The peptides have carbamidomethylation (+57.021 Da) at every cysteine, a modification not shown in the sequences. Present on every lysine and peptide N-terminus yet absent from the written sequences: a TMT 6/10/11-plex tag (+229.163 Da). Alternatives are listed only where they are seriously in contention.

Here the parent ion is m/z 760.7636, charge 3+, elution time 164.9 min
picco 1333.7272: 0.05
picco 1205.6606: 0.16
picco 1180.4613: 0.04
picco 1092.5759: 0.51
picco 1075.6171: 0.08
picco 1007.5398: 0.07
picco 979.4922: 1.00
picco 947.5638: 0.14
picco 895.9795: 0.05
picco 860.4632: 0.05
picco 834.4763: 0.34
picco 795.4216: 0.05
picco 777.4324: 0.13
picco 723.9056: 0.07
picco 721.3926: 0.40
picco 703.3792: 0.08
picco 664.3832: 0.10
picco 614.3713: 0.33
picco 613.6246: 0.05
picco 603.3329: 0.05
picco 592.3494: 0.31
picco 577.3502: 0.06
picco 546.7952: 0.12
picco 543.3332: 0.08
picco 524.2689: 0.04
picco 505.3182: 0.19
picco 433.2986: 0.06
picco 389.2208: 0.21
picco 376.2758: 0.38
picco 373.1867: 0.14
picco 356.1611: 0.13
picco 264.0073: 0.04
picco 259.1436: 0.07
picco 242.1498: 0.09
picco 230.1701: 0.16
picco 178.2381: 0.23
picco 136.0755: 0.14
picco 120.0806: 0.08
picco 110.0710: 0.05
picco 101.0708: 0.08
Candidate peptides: {"LEAAYSDLLQLLESEK": "very high, 99%"}
PTMs: only the fixed ones | Order taken from the database: L1-A3, S6-D7
Fragment assignments: 101.0708 (immonium Q); 136.0755 (immonium Y); 230.1701 (whole tag); 242.1498 (internal LQ); 376.2758 (y1); 505.3182 (y2); 543.3332 (b3); 592.3494 (y3); 614.3713 (b4); 703.3792 (y4-H2O); 721.3926 (y4); 777.4324 (b5); 834.4763 (y5); 860.4632 (y13-H2O^2+); 947.5638 (y6); 979.4922 (b7); 1075.6171 (y7); 1092.5759 (b8); 1205.6606 (b9); 1333.7272 (b10)

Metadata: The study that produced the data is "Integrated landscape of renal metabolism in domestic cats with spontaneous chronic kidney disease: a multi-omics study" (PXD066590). The sample derives from Felis catus. Experimental condition: material: kidney medulla. Proteins were digested with trypsin. The data come from Orbitrap Fusion Lumos.